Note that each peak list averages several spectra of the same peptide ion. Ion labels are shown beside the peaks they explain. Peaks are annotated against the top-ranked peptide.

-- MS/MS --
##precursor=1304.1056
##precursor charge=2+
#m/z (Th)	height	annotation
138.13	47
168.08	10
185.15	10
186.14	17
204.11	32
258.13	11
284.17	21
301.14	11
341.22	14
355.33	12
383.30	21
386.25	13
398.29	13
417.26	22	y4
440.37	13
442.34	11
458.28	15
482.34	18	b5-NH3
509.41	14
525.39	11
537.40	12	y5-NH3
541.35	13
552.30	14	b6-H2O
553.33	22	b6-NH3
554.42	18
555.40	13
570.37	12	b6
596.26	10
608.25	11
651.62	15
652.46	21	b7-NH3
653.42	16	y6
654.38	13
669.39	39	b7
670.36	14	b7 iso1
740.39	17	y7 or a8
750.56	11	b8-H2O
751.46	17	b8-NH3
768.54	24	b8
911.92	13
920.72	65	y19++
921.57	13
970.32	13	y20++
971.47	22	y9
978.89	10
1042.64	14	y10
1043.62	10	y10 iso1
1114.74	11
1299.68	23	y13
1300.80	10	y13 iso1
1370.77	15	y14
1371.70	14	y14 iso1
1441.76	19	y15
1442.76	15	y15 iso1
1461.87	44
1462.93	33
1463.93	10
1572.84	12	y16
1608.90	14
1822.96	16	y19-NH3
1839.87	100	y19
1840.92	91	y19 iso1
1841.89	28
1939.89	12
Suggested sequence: GDNPDAVVPGLMAAGEAAC[+57.0215]ASVHGANR (99%)
Explained intensity: 55%

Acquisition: The material is from Zea mays. How were the ions fragmented? By HCD. Fragment tolerance: 0.5 m/z.